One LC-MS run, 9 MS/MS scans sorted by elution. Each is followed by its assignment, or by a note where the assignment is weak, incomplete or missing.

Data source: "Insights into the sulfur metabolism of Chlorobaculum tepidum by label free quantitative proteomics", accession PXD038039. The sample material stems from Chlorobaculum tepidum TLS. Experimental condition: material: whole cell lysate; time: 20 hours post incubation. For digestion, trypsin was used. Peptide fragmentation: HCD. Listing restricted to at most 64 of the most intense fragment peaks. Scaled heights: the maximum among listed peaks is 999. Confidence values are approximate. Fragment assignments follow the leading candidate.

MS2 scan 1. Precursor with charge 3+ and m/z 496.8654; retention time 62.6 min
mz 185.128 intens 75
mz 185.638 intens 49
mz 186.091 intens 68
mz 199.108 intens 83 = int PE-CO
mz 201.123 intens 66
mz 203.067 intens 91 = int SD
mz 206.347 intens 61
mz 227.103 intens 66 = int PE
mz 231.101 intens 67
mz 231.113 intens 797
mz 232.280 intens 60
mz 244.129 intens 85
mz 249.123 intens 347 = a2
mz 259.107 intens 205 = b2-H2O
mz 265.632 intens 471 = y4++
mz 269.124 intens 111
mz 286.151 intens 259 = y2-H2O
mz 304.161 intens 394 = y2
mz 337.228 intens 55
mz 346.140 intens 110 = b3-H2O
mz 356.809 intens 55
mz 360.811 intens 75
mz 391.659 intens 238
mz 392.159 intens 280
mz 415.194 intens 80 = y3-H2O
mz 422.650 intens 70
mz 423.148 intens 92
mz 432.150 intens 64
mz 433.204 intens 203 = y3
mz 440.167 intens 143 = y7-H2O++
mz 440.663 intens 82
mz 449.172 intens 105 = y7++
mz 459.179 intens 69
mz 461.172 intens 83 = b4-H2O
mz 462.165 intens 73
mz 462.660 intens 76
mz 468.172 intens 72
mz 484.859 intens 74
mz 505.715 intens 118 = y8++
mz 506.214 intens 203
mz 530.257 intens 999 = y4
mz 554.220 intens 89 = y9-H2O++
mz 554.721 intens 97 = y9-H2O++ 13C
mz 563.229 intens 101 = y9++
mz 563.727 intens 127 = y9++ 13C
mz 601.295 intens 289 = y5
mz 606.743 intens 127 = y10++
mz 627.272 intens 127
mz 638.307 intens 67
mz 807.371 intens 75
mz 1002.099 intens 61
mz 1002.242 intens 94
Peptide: EFSDIDKAPEER, carrying an iron(III) ion in place of three protons (+52.911 Da) at an undetermined site (0.90)
Protein: Elongation factor Tu (tuf, Q8KAH0); Position in protein: 46-57; Neutral mass: 1487.574 Da

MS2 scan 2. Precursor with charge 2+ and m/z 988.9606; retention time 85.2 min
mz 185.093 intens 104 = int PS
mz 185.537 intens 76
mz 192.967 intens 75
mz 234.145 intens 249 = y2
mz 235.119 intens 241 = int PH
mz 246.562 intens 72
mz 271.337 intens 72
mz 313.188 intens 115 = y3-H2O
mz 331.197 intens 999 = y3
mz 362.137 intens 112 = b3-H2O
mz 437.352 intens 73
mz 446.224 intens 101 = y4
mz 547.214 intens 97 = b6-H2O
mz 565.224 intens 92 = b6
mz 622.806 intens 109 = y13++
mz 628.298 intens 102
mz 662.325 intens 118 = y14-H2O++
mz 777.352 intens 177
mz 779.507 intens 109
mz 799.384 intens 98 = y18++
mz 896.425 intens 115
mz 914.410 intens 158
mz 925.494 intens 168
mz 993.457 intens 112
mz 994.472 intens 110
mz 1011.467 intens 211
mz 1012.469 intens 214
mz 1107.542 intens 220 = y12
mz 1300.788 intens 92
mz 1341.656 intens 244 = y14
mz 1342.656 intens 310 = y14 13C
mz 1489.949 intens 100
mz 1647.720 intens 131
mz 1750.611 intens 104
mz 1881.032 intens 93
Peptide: DTYGGAAPHGGGAFSGKDPSK (0.90)
Formula: C85H125N25O30; Protein: S-adenosylmethionine synthase (metK, Q8KEG7); Position in protein: 266-286; Neutral mass: 1975.907 Da

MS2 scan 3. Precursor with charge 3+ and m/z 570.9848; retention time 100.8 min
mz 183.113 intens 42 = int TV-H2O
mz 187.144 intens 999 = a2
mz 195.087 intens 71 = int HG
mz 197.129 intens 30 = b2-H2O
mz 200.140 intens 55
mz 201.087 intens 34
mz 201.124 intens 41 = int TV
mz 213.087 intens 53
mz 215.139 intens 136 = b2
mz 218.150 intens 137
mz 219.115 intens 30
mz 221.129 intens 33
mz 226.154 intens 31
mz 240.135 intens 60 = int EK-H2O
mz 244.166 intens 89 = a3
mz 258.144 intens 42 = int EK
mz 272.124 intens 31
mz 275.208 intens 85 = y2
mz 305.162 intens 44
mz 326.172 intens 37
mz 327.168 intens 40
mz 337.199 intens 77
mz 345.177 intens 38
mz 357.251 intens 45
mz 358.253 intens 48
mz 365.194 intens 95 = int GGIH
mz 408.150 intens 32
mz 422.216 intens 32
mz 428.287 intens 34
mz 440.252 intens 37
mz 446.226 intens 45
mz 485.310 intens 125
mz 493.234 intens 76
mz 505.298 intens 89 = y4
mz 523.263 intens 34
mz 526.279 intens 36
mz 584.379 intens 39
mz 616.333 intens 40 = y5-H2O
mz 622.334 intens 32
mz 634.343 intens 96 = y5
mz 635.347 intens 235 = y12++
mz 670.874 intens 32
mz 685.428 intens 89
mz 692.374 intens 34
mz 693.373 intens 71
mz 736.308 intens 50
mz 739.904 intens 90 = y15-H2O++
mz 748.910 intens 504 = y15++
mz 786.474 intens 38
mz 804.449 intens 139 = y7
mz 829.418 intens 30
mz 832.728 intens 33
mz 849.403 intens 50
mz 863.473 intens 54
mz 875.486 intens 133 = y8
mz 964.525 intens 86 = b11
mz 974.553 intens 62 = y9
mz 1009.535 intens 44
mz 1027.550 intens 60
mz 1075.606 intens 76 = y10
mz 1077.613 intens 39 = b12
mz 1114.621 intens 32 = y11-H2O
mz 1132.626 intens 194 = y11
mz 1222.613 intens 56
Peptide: TIGGIHGTVAGIETEKK (0.99)
Formula: C74H127N21O25; Protein: Sec translocon accessory complex subunit YajC (CT0065, Q8KGA3); Position in protein: 66-82; Neutral mass: 1709.933 Da

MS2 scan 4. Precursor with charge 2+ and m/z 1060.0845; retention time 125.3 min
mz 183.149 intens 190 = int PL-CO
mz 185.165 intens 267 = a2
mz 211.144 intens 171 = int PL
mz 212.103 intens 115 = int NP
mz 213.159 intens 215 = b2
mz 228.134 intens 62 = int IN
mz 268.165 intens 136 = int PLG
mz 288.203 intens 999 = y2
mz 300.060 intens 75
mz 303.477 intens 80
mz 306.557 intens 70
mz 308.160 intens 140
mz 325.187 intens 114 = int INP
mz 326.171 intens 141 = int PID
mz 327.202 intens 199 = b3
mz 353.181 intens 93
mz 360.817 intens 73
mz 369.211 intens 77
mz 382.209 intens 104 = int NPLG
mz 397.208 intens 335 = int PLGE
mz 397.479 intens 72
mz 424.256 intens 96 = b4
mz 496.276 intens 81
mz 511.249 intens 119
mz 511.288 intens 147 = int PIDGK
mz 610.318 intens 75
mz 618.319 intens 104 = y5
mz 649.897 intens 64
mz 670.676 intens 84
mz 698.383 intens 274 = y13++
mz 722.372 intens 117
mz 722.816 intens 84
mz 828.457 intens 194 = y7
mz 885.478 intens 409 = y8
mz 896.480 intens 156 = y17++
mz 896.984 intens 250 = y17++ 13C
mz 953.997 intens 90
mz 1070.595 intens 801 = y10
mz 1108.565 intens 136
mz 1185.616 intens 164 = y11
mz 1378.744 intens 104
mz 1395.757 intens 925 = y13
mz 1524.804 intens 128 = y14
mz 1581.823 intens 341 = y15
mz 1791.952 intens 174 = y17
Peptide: VINPLGEPIDGKGPINTDIR with an M+1 precursor (0.99)
Formula: C93H156N26O30; Protein: ATP synthase subunit alpha (atpA, Q8KAW8); Position in protein: 109-128; Neutral mass: 2118.154 Da (M+1 peak)

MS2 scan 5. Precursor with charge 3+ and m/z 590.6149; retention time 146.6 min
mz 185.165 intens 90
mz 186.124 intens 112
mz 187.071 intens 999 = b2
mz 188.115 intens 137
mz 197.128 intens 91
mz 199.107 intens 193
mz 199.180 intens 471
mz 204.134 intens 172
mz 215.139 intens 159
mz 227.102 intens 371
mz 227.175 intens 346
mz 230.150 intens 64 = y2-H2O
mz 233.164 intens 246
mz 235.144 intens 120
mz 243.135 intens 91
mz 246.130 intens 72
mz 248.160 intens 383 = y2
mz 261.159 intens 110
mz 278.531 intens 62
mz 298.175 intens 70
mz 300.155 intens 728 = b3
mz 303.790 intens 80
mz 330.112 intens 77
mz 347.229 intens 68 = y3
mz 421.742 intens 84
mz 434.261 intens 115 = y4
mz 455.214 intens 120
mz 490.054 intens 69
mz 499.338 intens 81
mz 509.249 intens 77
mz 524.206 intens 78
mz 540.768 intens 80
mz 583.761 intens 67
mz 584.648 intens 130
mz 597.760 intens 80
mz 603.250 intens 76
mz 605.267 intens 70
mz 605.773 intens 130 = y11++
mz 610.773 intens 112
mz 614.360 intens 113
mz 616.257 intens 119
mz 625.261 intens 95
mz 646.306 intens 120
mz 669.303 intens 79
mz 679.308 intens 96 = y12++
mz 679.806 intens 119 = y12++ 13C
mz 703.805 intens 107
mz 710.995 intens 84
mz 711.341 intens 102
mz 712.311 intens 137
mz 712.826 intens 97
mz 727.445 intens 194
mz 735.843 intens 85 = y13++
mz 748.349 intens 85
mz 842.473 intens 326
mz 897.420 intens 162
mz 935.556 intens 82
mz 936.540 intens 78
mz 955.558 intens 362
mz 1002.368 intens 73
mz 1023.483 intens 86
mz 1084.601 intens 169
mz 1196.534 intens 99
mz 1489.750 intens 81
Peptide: GELLFPAINVNDSVTK, carrying an iron(III) ion in place of three protons (+52.911 Da) at an undetermined site (0.40)
Neutral mass: 1768.823 Da

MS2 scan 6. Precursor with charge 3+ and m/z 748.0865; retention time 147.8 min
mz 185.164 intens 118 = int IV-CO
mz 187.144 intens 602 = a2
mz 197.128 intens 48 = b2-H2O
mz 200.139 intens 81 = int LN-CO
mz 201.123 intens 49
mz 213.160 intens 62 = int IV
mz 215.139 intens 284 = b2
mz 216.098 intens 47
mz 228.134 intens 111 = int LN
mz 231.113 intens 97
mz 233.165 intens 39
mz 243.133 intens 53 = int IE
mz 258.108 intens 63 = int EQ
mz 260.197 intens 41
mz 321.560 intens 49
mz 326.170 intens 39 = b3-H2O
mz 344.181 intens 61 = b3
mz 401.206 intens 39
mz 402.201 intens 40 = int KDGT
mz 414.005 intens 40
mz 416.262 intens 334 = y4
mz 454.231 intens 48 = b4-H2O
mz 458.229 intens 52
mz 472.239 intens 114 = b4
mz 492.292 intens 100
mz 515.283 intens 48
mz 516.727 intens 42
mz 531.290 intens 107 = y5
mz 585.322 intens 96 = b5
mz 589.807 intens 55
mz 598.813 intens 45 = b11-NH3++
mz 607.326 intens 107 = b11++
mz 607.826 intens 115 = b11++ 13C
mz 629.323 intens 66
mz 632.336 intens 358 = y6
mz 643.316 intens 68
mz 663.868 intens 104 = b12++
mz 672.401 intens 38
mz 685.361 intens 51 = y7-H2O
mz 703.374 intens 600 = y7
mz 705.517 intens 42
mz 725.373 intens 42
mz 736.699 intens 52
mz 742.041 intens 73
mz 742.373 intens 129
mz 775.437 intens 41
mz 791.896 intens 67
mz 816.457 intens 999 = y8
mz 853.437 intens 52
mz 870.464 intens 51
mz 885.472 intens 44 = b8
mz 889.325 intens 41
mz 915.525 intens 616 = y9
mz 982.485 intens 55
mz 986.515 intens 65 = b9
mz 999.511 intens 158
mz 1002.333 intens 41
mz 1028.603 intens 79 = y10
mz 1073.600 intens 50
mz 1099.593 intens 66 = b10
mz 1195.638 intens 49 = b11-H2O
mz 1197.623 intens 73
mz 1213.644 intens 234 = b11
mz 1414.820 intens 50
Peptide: TIEQLKDGTLNIVIATDVAAR with an M+1 precursor (0.99)
Formula: C97H169N27O33; Protein: ATP-dependent RNA helicase DeaD (deaD-1, Q8KET5); Position in protein: 308-328; Neutral mass: 2241.238 Da (M+1 peak)

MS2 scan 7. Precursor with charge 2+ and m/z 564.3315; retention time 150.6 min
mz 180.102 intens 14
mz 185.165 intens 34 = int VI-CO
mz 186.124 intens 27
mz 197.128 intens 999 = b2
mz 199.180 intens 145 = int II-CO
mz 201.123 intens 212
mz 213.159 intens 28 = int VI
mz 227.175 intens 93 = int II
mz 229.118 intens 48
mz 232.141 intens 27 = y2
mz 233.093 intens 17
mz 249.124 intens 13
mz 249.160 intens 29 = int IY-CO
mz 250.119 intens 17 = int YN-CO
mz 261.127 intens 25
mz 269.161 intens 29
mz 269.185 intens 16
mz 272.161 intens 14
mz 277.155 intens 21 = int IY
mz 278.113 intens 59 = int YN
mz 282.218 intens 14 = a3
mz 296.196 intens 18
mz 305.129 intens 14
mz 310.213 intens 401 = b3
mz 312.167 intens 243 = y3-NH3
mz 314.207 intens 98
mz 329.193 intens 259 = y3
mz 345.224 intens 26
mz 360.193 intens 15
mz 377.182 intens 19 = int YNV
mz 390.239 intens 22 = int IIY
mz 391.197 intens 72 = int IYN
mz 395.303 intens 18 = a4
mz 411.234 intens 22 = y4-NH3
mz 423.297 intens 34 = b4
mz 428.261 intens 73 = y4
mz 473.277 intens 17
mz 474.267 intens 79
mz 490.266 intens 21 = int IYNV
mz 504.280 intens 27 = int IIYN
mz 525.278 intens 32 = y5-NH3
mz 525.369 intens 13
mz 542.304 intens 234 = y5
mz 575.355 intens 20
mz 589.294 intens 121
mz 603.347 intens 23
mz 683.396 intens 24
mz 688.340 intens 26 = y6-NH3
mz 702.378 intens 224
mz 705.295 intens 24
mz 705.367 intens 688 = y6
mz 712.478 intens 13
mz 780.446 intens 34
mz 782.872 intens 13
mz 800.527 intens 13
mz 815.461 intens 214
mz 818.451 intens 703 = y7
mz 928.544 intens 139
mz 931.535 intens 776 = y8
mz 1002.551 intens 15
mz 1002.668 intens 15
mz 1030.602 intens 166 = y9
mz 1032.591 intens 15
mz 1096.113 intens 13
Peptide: PVIIYNVPGR (0.99)
Formula: C53H86N14O13; Protein: 4-hydroxy-tetrahydrodipicolinate synthase (dapA, Q8KC06); Position in protein: 133-142; Neutral mass: 1126.648 Da

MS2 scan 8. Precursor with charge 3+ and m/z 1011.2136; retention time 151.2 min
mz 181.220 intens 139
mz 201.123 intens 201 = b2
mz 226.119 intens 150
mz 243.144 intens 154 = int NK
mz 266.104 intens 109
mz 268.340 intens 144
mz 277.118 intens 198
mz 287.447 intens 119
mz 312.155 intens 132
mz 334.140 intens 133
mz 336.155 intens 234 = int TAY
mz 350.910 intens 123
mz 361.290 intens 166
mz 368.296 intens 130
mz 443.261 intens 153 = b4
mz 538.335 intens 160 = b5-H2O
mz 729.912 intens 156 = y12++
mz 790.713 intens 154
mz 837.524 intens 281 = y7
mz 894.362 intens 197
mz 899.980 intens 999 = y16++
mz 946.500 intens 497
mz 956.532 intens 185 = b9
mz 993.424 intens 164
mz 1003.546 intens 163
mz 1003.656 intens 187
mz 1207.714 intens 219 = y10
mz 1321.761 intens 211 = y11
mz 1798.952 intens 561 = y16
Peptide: LSNKIEVTAYIPGEGHNLQEHSIVLIR with an M+1 precursor (0.80) / LSN(+0.98)KIEVTAYIPGEGHNLQEHSIVLIR (0.05)
Protein: Small ribosomal subunit protein uS12 (rpsL, Q8KAG8); Position in protein: 57-83; Neutral mass: 3030.619 Da (M+1 peak)

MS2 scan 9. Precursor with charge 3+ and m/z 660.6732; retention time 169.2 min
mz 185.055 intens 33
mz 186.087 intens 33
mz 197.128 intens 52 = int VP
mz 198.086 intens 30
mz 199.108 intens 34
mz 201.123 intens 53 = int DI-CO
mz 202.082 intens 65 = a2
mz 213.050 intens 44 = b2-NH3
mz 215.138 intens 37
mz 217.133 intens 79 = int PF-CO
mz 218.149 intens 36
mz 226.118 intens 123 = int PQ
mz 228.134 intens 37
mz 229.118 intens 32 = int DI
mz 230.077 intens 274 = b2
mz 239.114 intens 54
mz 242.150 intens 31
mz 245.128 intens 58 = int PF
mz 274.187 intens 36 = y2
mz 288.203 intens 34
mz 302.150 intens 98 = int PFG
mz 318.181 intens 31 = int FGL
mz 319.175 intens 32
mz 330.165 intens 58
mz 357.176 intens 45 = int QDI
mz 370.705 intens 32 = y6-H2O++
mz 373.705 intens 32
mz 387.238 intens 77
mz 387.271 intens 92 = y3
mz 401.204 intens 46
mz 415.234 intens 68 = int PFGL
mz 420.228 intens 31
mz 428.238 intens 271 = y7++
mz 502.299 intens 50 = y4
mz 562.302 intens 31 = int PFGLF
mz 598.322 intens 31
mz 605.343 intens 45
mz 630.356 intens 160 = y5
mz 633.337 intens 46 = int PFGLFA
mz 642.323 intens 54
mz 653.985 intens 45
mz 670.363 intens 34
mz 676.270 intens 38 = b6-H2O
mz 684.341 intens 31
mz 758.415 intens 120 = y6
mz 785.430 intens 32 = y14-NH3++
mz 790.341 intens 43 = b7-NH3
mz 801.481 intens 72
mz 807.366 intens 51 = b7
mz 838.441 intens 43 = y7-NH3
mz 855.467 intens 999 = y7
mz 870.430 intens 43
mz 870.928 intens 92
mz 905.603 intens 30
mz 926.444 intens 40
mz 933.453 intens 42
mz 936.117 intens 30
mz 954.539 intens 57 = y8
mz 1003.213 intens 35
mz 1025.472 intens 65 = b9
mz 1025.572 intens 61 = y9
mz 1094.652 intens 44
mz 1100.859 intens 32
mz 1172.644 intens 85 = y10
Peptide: DNYPFGLFAVPQQDIVR with an M+1 precursor (0.99)
Formula: C92H135N23O26; Protein: Phenylacetate-coenzyme A ligase (paaK, Q8KG56); Position in protein: 70-86; Neutral mass: 1978.998 Da (M+1 peak)